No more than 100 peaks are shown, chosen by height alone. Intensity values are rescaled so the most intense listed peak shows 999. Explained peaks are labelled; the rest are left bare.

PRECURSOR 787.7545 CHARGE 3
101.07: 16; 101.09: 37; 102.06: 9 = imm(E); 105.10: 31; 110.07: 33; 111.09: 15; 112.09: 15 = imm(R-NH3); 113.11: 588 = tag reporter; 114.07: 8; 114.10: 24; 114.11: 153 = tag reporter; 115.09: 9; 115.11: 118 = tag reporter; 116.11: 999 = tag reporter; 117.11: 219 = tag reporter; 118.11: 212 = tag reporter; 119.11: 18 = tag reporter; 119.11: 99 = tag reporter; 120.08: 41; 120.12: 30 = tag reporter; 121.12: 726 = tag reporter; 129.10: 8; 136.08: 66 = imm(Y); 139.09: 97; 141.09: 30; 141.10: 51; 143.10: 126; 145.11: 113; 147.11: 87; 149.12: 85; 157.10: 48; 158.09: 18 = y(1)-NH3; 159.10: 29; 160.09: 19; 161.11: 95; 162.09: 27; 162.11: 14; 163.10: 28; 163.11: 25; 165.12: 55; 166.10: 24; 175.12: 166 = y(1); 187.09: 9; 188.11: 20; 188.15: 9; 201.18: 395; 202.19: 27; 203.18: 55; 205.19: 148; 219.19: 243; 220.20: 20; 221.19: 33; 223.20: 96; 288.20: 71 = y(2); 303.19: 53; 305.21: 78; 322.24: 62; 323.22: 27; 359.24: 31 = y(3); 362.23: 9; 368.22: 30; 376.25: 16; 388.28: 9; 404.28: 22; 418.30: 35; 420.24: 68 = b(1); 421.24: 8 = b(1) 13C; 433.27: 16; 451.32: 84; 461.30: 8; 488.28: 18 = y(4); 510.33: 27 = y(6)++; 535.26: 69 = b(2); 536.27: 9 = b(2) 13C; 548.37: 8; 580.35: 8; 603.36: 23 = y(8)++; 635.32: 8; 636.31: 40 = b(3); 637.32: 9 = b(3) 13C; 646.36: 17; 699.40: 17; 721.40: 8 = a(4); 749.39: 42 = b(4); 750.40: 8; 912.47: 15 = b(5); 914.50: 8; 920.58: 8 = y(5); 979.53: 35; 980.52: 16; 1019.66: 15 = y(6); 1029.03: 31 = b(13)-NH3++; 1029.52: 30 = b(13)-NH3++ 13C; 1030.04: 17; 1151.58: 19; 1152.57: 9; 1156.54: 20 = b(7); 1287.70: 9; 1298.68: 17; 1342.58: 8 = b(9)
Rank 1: (+304.21)-DDTIYEDADVK(+304.21)EAIR (very strong, 99%)
Mods: an iTRAQ 8-plex tag on the N-terminus and an iTRAQ 8-plex tag on K11; Calculated mass: 2360.2321 Da; Precursor mass error: +4.1 ppm; Share of listed intensity explained: 58%; From protein: Cytochrome b-c1 complex subunit 7 (A0A3Q1GMC5); Protein positions: 34-48; Protein's organism: Acanthochromis polyacanthus; Neutral mass: 2360.242 Da

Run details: The origin of the sample is Acanthochromis polyacanthus. Conditions of this sample: material: whole brain; time: juvenile, 5 weeks old; extract: protein, tryptic peptides, SCX fractionated; mixed channels: control and elevated CO2 (short-term, long-term, inter-generational) for sensitive and tolerant parental phenotypes. The peptides result from digestion with trypsin. Run on Q Exactive HF.